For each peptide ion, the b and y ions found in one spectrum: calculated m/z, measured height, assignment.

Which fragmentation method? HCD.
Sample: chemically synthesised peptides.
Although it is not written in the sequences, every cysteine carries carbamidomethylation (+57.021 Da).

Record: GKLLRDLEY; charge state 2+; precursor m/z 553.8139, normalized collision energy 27
925.547; 52 "b8+"
921.504; 100 "y7+"
808.420; 48 "y6+"
796.504; 28 "b7+"
695.336; 15 "y5+"
683.420; 12 "b6+"
568.393; 6 "b5+"
525.303; 6 "y8++"
463.277; 75 "b8++"
461.256; 1 "y7++"
424.208; 2 "y3+"
412.292; 4 "b4+"
398.756; 7 "b7++"
342.214; 3 "b6++"
311.124; 5 "y2+"
299.208; 13 "b3+"
186.124; 43 "b2+"
182.081; 36 "y1+"

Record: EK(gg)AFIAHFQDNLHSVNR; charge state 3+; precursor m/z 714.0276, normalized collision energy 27
1366.661; 4 "y11+"
1229.602; 17 "y10+"
1082.534; 16 "y9+"
954.475; 10 "y8+"
911.473; 2 "b7+"
884.948; 100 "y15++"
876.926; 6 "b14++"
849.429; 49 "y14++"
839.448; 9 "y7+"
833.410; 3 "b13++"
775.895; 34 "y13++"
774.414; 2 "b6+"
725.405; 4 "y6+"
719.353; 58 "y12++"
703.377; 3 "b5+"
683.834; 35 "y11++"
615.305; 20 "y10++"
612.321; 25 "y5+"
593.804; 2 "b9++"
590.293; 6 "b4+"
541.771; 4 "y9++"
477.741; 2 "y8++"
475.262; 24 "y4+"
443.225; 7 "b3+"
420.228; 10 "y7++"
388.230; 3 "y3+"
372.188; 11 "b2+"
306.664; 11 "y5++"
289.162; 3 "y2+"
175.119; 5 "y1+"

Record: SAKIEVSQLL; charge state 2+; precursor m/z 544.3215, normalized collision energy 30
956.541; 14 "b9+"
843.457; 100 "b8+"
715.398; 16 "b7+"
628.366; 54 "b6+"
529.298; 32 "b5+"
478.774; 6 "b9++"
422.232; 11 "b8++"
400.255; 20 "b4+"
358.203; 12 "b7++"
314.687; 10 "b6++"
287.171; 4 "b3+"
245.186; 65 "y2+"
159.076; 11 "b2+"
132.102; 64 "y1+"

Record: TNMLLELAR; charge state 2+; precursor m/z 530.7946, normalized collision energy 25
959.534; 3 "y8+"
845.491; 59 "y7+"
714.451; 59 "y6+"
702.349; 2 "b6+"
601.367; 100 "y5+"
573.307; 4 "b5+"
488.283; 43 "y4+"
480.271; 2 "y8++"
460.222; 14 "b4+"
423.249; 5 "y7++"
359.240; 12 "y3+"
347.138; 40 "b3+"
246.156; 6 "y2+"
216.098; 71 "b2+"
175.119; 5 "y1+"

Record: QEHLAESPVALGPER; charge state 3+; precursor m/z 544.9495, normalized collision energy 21
1062.521; 12 "b10+"
991.484; 8 "b9+"
838.478; 3 "y8+"
795.363; 17 "b7+"
741.425; 6 "y7+"
708.331; 4 "b6+"
642.357; 46 "y6+"
616.817; 10 "b12++"
588.306; 20 "b11++"
579.289; 5 "b5+"
571.320; 38 "y5+"
531.764; 68 "b10++"
508.251; 1 "b4+"
496.246; 39 "b9++"
463.259; 7 "y9++"
458.236; 100 "y4+"
446.712; 38 "b8++"
419.743; 27 "y8++"
401.214; 24 "y3+"
398.185; 6 "b7++"
354.669; 1 "b6++"
321.682; 8 "y6++"
286.164; 10 "y5++"
258.108; 1 "b2+"
201.111; 2 "y3++"
175.119; 1 "y1+"

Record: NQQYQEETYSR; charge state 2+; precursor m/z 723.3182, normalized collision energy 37
1203.528; 50 "y9+"
1075.469; 100 "y8+"
912.406; 64 "y7+"
784.347; 60 "y6+"
655.305; 47 "y5+"
534.231; 4 "b4+"
526.262; 56 "y4+"
425.214; 21 "y3+"
371.167; 31 "b3+"
262.151; 23 "y2+"
243.109; 71 "b2+"
175.119; 31 "y1+"

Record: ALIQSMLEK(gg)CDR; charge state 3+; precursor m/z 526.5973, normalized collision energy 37
1280.572; 7 "y9+"
1152.514; 100 "y8+"
1065.482; 41 "y7+"
934.441; 76 "y6+"
821.357; 98 "y5+"
692.314; 83 "y4+"
576.760; 5 "y8++"
533.244; 4 "y7++"
467.724; 14 "y6++"
450.177; 48 "y3+"
346.661; 5 "y4++"
298.213; 5 "b3+"
290.146; 10 "y2+"
185.128; 51 "b2+"
175.119; 52 "y1+"

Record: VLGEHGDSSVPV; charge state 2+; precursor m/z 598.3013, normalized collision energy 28
981.464; 39 "b10+"
882.395; 10 "b9+"
795.363; 3 "b8+"
708.331; 2 "b7+"
536.283; 2 "b5+"
215.139; 100 "y2+"

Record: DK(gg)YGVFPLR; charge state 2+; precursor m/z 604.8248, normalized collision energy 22
1034.531; 5 "b8+"
921.446; 2 "b7+"
851.477; 100 "y7+"
824.394; 28 "b6+"
688.414; 69 "y6+"
677.325; 32 "b5+"
631.393; 10 "y5+"
578.257; 6 "b4+"
547.311; 22 "y8++"
532.324; 53 "y4+"
521.235; 41 "b3+"
385.256; 38 "y3+"
358.172; 39 "b2+"
288.203; 4 "y2+"
175.119; 9 "y1+"

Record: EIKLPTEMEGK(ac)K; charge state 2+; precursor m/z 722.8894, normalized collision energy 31
1202.645; 11 "y10+"
1074.550; 23 "y9+"
961.466; 100 "y8+"
634.323; 4 "y5+"
601.826; 10 "y10++"
537.779; 3 "y9++"
503.282; 3 "y4+"
484.313; 26 "b4+"
481.237; 3 "y8++"
374.240; 10 "y3+"
371.229; 26 "b3+"
317.218; 4 "y2+"
243.134; 3 "b2+"
147.113; 5 "y1+"

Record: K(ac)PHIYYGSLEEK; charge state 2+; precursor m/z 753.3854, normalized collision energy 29
1359.658; 5 "b11+"
1335.658; 3 "y11+"
1238.605; 17 "y10+"
1230.615; 10 "b10+"
1101.546; 22 "y9+"
988.462; 51 "y8+"
901.457; 3 "b7+"
844.435; 4 "b6+"
825.399; 10 "y7+"
681.372; 3 "b5+"
668.333; 13 "y11++"
662.336; 8 "y6+"
619.806; 100 "y10++"
605.314; 2 "y5+"
518.309; 8 "b4+"
405.224; 11 "b3+"
276.155; 13 "y2+"
268.166; 15 "b2+"
147.113; 8 "y1+"

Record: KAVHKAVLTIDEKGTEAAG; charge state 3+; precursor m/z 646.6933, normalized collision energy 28
1305.753; 5 "b12+"
1204.606; 8 "y12+"
1176.710; 7 "b11+"
1091.521; 33 "y11+"
1061.683; 5 "b10+"
990.474; 32 "y10+"
948.599; 14 "b9+"
932.020; 6 "b18++"
905.489; 14 "y18++"
896.502; 100 "b17++"
877.390; 63 "y9+"
869.970; 5 "y17++"
860.983; 34 "b16++"
847.551; 26 "b8+"
820.436; 10 "y16++"
796.462; 8 "b15++"
762.363; 13 "y8+"
751.907; 4 "y15++"
745.938; 9 "b14++"
734.467; 26 "b7+"
717.427; 14 "b13++"
653.380; 20 "b12++"
635.399; 13 "b6+"
633.320; 15 "y7+"
588.859; 18 "b11++"
564.362; 13 "b5+"
531.345; 35 "b10++"
474.803; 55 "b9++"
436.267; 27 "b4+"
424.279; 79 "b8++"
367.737; 30 "b7++"
318.203; 8 "b6++"
317.164; 3 "y7++"
299.208; 14 "b3+"
282.684; 3 "b5++"
218.114; 11 "y3+"
200.139; 6 "b2+"
147.076; 60 "y2+"

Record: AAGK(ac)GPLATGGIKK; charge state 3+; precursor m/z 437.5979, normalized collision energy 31
941.578; 90 "y10+"
884.556; 37 "y9+"
787.504; 27 "y8+"
708.404; 9 "b8+"
674.420; 97 "y7+"
637.367; 26 "b7+"
620.375; 19 "y13++"
603.382; 100 "y6+"
584.856; 37 "y12++"
556.345; 16 "y11++"
524.283; 23 "b6+"
502.335; 79 "y5+"
471.293; 52 "y10++"
445.313; 16 "y4+"
442.782; 20 "y9++"
427.230; 48 "b5+"
394.255; 1 "y8++"
388.292; 5 "y3+"
370.208; 11 "b4+"
337.713; 7 "y7++"
319.187; 2 "b7++"
302.195; 30 "y6++"
275.208; 36 "y2+"
262.645; 6 "b6++"
251.671; 8 "y5++"
223.160; 2 "y4++"
214.119; 6 "b5++"
200.103; 6 "b3+"
147.113; 21 "y1+"
143.081; 59 "b2+"